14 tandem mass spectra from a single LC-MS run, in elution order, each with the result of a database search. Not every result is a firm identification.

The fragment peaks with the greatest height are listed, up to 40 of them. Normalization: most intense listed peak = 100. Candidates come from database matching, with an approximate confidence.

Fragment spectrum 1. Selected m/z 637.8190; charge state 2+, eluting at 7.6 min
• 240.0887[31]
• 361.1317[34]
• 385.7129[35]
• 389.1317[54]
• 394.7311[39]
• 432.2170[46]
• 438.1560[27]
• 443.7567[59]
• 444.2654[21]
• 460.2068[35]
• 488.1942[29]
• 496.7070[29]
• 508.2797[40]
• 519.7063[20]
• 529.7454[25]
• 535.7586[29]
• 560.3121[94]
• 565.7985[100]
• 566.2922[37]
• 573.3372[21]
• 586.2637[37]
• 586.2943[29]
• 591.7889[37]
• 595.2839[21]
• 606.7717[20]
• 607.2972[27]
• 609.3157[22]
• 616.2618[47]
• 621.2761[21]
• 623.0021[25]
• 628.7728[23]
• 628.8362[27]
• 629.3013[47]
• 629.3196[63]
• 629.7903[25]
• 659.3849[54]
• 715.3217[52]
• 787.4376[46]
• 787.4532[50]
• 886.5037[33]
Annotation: 565.80 -> y9++ | 560.31 -> y4 | 443.76 -> y7++ | 389.13 -> b4 | 659.38 -> y5 | 715.32 -> b7 | 629.30 -> p-NH3++ | 616.26 -> b6 | 787.44 -> y6 | 432.22 -> y3 | 508.28 -> y8++ | 385.71 -> y6-NH3++ | 361.13 -> a4 | 886.50 -> y7 | 488.19 -> b5 | 609.32 -> y10++
Ranking:
1) GSDEVQVKQER (confidence 99%)
Mods: none
Calculated monoisotopic mass: 1273.6262 Da
Precursor error: -2.2 ppm
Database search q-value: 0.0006

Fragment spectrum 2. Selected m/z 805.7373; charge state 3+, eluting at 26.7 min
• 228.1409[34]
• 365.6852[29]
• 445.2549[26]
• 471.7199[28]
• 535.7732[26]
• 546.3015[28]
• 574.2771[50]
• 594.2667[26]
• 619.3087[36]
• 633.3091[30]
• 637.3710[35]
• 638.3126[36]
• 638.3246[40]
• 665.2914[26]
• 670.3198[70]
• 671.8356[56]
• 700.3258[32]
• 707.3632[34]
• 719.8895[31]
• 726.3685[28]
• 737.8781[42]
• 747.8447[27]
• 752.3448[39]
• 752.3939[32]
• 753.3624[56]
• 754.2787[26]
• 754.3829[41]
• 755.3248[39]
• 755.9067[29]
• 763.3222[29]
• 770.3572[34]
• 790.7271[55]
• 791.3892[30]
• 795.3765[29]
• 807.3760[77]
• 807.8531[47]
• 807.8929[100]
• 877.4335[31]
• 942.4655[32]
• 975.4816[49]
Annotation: 942.47 -> y8 | 877.43 -> y17++ | 633.31 -> y5 | 365.69 -> y6++ | 471.72 -> y8++ | 726.37 -> y14-NH3++ | 535.77 -> y9++
Ranking:
1) [Carbamidomethyl]-APELGHGVEGGNVAKPDPEVTER (confidence 20%)
2) APELGH[Carbamidomethyl]GVEGGNVAKPDPEVTER (confidence 10%)
3) other (confidence 70%)
Too few site-determining ions to place the modification firmly.

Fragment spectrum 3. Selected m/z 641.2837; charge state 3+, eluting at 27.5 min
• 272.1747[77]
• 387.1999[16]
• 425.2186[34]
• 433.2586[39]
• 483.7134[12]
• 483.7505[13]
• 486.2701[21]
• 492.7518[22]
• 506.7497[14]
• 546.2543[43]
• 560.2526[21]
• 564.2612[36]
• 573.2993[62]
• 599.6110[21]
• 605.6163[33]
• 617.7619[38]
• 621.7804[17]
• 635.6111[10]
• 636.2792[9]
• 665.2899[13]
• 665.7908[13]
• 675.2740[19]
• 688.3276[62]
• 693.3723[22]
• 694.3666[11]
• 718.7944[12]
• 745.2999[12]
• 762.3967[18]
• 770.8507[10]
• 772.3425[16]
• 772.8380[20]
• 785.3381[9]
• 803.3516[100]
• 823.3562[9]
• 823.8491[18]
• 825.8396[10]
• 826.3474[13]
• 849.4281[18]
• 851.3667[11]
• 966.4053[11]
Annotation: 272.17 -> y2 | 387.20 -> y3 | 745.30 -> y12-H2O++
Ranking:
1) QREESYSRM[Oxidation]GYMDPR via the M+1 peak (confidence 20%)
2) QREESYSRMGYM[Oxidation]DPR via the M+1 peak (confidence 10%)
3) other (confidence 70%)
Too few site-determining ions to place the modification firmly.

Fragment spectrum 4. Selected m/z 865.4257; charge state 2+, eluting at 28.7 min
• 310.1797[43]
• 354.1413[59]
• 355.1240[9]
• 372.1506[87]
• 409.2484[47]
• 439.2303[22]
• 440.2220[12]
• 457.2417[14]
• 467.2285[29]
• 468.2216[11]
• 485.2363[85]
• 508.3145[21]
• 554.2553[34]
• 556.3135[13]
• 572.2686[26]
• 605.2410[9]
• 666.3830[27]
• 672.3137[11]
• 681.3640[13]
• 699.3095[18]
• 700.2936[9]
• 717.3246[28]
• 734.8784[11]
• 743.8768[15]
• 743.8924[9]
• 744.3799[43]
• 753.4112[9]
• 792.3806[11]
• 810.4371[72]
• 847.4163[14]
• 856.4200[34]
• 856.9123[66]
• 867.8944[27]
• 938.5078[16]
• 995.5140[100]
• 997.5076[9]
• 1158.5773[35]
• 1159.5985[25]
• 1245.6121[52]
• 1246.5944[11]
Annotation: 995.51 -> y10 | 372.15 -> b3 | 485.24 -> b4 | 810.44 -> y8 | 856.91 -> p-NH3++ | 354.14 -> b3-H2O | 1245.61 -> y12 | 409.25 -> y3 | 310.18 -> y2 | 1158.58 -> y11 | 554.26 -> b5-H2O | 856.42 -> p-H2O++ | 467.23 -> b4-H2O | 717.32 -> b6-H2O | 666.38 -> y6 | 572.27 -> b5 | 508.31 -> y4 | 938.51 -> y9 | 743.88 -> y14++ | 457.24 -> a4 | 792.38 -> y15-NH3++ | 734.88 -> y14-H2O++ | 355.12 -> b3-NH3 | 753.41 -> y7
Ranking:
1) Q[Deamidated]NQISYGQGSGTVVYK (confidence 90%)
2) QN[Deamidated]QISYGQGSGTVVYK (confidence 5%)
Too few site-determining ions to place the modification firmly.
Mods: deamidation on Q1
Calculated monoisotopic mass: 1728.8319 Da
Precursor error: +2.9 ppm
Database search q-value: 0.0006

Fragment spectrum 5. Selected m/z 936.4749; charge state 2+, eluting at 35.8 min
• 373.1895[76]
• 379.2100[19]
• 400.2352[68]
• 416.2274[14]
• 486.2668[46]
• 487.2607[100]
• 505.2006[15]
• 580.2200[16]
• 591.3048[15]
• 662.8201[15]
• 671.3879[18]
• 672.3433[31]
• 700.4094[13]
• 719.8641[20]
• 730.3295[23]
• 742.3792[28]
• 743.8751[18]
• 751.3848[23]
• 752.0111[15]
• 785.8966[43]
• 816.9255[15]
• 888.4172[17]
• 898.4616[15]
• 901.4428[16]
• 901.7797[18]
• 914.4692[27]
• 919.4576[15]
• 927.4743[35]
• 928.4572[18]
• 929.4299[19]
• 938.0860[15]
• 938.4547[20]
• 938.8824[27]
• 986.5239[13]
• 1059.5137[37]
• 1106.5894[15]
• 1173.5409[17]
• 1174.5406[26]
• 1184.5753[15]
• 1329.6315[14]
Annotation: 487.26 -> y4 | 373.19 -> b3 | 400.24 -> y3 | 486.27 -> b4 | 785.90 -> y16++ | 1059.51 -> y10 | 927.47 -> p-H2O++ | 672.34 -> y6 | 914.47 -> b9 | 1173.54 -> y11 | 1329.63 -> y13
Ranking:
1) VW[Oxidation]ALGGVNTASQNASPQR (confidence 70%)
2) other (confidence 30%)

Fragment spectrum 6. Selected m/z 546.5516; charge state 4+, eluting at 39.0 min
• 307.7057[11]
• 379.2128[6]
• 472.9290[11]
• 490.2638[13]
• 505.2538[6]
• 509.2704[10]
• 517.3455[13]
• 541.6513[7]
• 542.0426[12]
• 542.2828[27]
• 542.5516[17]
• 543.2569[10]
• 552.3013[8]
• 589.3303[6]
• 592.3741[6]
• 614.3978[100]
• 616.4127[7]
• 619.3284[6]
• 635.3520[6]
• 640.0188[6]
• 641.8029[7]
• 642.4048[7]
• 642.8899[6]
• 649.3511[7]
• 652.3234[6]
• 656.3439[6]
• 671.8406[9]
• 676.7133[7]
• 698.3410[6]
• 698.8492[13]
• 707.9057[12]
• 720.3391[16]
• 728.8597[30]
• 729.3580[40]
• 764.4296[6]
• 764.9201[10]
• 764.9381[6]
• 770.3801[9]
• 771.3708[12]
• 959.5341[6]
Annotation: 614.40 -> y5 | 729.36 -> b12++ isotope | 728.86 -> b12++ | 720.34 -> b12-NH3++ | 517.35 -> y4 | 542.04 -> p-H2O++++ | 771.37 -> b6 | 307.71 -> y5++ | 543.26 -> b4 | 671.84 -> b11++ | 642.40 -> y11++ | 656.34 -> b5 | 764.94 -> y13++ isotope | 764.43 -> y13++
Ranking:
1) HQ[Deamidated]LYIDETVKNNIPTKLR (confidence 65%)
2) HQLYIDETVKN[Deamidated]NIPTKLR (confidence 10%)
3) other (confidence 25%)
Too few site-determining ions to place the modification firmly.

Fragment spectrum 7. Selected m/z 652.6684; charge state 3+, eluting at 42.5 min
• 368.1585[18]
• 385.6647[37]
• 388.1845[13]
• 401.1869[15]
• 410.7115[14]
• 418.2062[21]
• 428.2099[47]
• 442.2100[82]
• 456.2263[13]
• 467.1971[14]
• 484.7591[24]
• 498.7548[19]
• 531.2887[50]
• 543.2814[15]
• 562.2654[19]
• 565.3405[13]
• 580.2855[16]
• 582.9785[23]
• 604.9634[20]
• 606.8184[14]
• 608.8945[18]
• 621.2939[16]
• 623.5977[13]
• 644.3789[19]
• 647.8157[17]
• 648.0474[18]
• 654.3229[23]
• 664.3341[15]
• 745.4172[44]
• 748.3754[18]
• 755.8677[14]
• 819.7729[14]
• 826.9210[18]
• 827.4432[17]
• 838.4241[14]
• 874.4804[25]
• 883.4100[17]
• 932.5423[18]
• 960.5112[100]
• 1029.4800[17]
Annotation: 960.51 -> y9 | 442.21 -> b7++ | 531.29 -> y4 | 745.42 -> y6 | 385.66 -> b6++ | 418.21 -> y3 | 498.75 -> b8++ | 562.27 -> b10-NH3++ | 644.38 -> y5 | 826.92 -> b15++ | 883.41 -> b7 | 647.82 -> b12-H2O++ | 467.20 -> SQHN internal
Ranking:
1) [Carbamidomethyl]-M[Oxidation]VSQHNLISGATLINER (confidence 45%)
2) M[Oxidation]VSQH[Carbamidomethyl]NLISGATLINER (confidence 15%)
3) other (confidence 40%)
Too few site-determining ions to place the modification firmly.

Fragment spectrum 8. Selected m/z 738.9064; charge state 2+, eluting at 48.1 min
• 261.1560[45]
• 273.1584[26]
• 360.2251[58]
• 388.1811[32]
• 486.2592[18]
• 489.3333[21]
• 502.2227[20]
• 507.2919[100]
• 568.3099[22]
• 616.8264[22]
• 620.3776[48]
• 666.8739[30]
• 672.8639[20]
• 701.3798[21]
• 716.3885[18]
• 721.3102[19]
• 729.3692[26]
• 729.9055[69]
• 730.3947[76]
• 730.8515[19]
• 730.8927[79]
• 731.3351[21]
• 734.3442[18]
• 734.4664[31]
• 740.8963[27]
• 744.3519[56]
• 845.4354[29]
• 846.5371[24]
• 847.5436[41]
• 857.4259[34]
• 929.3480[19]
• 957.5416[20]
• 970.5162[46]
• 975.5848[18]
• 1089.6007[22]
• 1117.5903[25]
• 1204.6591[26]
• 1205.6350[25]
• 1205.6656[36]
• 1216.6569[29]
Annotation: 507.29 -> y4 | 730.89 -> p-NH3++ isotope | 730.39 -> p-NH3++ | 729.91 -> p-H2O++ | 360.23 -> y3 | 744.35 -> b6 | 620.38 -> y5 | 970.52 -> b8 | 261.16 -> y2 | 1205.67 -> y10 isotope | 857.43 -> b7 | 388.18 -> b3 | 666.87 -> y11++ | 1216.66 -> b10 | 1204.66 -> y10 | 273.16 -> b2 | 1117.59 -> b9 | 846.54 -> y7 | 502.22 -> b4 | 975.58 -> y8
Ranking:
1) [Carbamidomethyl]-SKDNELLLFVNK (confidence 75%)
2) SK[Carbamidomethyl]DNELLLFVNK (confidence 5%)
3) other (confidence 20%)
Too few site-determining ions to place the modification firmly.

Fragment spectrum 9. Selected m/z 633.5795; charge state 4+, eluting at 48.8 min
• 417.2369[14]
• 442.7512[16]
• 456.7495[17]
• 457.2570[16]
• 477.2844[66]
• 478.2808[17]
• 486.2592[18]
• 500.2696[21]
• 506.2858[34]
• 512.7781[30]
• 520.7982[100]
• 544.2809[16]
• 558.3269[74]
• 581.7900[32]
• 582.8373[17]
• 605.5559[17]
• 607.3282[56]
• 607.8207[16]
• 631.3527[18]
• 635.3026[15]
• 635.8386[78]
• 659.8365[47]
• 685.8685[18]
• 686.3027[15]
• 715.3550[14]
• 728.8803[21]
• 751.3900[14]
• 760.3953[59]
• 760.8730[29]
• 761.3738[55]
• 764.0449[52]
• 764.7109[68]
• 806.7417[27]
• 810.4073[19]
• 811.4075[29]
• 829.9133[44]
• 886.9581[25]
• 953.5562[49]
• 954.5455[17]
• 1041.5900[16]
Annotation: -
Ranking: unidentified

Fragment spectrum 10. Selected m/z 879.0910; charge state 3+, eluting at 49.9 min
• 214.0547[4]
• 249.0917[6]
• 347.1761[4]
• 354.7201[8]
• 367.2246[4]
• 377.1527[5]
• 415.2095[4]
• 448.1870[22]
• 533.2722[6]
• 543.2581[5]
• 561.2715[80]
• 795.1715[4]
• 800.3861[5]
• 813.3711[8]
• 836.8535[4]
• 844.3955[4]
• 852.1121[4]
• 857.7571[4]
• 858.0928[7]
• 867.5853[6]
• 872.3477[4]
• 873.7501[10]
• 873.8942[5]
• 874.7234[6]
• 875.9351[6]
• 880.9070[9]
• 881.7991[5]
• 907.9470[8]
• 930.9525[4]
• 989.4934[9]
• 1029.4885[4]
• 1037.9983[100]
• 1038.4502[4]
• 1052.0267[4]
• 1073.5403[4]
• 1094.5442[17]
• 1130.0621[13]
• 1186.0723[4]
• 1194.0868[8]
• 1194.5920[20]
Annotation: 1038.00 -> y18++ | 561.27 -> b5 | 448.19 -> b4 | 1194.59 -> y21++ isotope | 1094.54 -> y19++ | 1130.06 -> y20++ | 989.49 -> y17++ | 1194.09 -> y21++ | 907.95 -> y16++ | 858.09 -> p-CH4SO+++ isotope | 533.27 -> a5 | 249.09 -> b2 | 543.26 -> b5-H2O | 377.15 -> b3 | 800.39 -> y14++ | 857.76 -> p-CH4SO+++ | 1029.49 -> y18-NH3++
Ranking:
1) TM[Oxidation]QALPYNTQ[Deamidated]GNSNNYLHLSVPR (confidence 25%)
2) TM[Oxidation]QALPYNTQGN[Deamidated]SNNYLHLSVPR (confidence 20%)
3) TM[Oxidation]QALPYNTQGNSN[Deamidated]NYLHLSVPR (confidence 20%)
4) TM[Oxidation]QALPYNTQGNSNN[Deamidated]YLHLSVPR (confidence 15%)
5) other (confidence 20%)
Too few site-determining ions to place the modification firmly.

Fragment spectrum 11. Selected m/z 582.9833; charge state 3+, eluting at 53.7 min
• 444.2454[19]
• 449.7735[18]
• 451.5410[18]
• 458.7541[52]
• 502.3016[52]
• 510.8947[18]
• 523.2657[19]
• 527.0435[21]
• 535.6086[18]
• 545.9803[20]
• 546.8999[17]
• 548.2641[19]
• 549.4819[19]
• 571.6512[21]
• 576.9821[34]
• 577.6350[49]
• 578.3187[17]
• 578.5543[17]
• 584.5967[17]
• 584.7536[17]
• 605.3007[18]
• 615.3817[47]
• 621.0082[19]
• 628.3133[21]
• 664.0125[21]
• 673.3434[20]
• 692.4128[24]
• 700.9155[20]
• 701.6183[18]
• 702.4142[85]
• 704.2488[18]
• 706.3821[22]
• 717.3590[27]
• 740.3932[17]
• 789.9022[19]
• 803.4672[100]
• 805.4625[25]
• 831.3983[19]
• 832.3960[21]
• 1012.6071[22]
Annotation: 803.47 -> y7 | 702.41 -> y6 | 502.30 -> y4 | 615.38 -> y5 | 576.98 -> p-H2O+++ | 717.36 -> b6 | 444.25 -> b4 | 523.27 -> b9++ | 831.40 -> b7 | 449.77 -> y8-H2O++
Ranking:
1) SKEVAW[Oxidation]NLTSIDLVR (confidence 70%)
2) other (confidence 30%)

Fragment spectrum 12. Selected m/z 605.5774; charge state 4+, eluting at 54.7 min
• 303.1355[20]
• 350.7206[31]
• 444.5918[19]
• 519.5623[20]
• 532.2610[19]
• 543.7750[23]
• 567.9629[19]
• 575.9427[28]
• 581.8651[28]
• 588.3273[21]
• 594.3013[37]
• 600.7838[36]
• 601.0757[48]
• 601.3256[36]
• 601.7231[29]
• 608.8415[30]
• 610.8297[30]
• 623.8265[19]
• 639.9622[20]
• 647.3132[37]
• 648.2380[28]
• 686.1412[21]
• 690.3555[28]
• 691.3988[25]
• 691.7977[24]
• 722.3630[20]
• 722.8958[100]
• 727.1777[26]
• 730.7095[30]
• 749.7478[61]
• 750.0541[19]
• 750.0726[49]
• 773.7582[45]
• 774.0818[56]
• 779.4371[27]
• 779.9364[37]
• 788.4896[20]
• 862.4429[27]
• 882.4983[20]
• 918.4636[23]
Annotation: 722.90 -> y12++ | 749.75 -> y19+++ | 601.08 -> p-H2O++++ | 779.94 -> y13++ isotope | 601.33 -> p-NH3++++ | 608.84 -> y10++ | 779.44 -> y13++ | 862.44 -> b8
Ranking:
1) TADKIEGFLDIM[Oxidation]EIKEIRPGK (confidence 25%)
2) TADKIEGFLDIMEIKEIRP[Oxidation]GK (confidence 10%)
3) other (confidence 65%)
Too few site-determining ions to place the modification firmly.

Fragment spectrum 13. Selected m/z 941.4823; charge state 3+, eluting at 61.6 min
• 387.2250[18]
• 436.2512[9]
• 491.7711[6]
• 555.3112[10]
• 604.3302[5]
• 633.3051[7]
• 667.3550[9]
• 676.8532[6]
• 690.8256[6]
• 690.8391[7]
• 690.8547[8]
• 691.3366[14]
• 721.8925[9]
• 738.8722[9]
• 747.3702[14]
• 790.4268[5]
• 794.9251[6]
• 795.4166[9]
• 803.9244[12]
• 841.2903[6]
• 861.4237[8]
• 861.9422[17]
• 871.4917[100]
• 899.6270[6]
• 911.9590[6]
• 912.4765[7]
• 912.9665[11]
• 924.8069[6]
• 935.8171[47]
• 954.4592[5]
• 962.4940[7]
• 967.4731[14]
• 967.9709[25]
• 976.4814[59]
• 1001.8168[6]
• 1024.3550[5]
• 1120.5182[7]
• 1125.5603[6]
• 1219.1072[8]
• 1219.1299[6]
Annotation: 871.49 -> y8 | 976.48 -> b18++ | 935.82 -> p-NH3+++ | 967.97 -> b18-NH3++ | 387.23 -> b4 | 747.37 -> b14++ | 967.47 -> b18-H2O++ | 803.92 -> b15++ | 555.31 -> b6-H2O | 436.25 -> y8++ | 721.89 -> y13++ | 795.42 -> b15-NH3++ | 738.87 -> b14-NH3++ | 861.42 -> b16++ | 912.48 -> y25+++ | 690.84 -> b13++ | 911.96 -> b17++ | 491.77 -> y9-H2O++ | 1125.56 -> y20++ | 794.93 -> b15-H2O++ | 604.33 -> y5
Ranking:
1) SSVLSVN[Deamidated]GKTENYILDTEPGLQESLK (confidence 65%)
2) SSVLSVNGKTEN[Deamidated]YILDTEPGLQESLK (confidence 15%)
3) other (confidence 20%)
Too few site-determining ions to place the modification firmly.

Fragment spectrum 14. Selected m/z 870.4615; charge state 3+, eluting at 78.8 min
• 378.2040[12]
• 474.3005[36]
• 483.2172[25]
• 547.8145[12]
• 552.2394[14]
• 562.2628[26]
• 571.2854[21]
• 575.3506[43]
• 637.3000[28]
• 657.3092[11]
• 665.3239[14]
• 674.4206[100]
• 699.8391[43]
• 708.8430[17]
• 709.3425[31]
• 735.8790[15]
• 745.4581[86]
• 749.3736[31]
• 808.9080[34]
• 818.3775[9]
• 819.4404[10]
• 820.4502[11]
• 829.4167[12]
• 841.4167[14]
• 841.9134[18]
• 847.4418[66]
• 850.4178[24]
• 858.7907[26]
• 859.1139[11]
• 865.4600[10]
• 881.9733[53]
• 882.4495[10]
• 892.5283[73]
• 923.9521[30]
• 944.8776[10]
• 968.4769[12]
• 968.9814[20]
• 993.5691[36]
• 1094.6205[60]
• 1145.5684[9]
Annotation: 674.42 -> y6 | 745.46 -> y7 | 892.53 -> y8 | 847.44 -> b7 | 1094.62 -> y10 | 881.97 -> y17++ | 575.35 -> y5 | 474.30 -> y4 | 993.57 -> y9 | 637.30 -> b5 | 562.26 -> b4-H2O | 483.22 -> PEAGQ internal | 378.20 -> b3 | 829.42 -> b7-H2O | 547.81 -> y10++ | 819.44 -> a7
Ranking:
1) YLTW[Oxidation]GPLPEAGQSVTTFAVTSVLR (confidence 40%)
2) other (confidence 60%)

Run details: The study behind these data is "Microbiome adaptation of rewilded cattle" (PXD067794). Derived from Bos taurus. The peptides come from proteins digested with trypsin. The measurements were made on timsTOF Pro.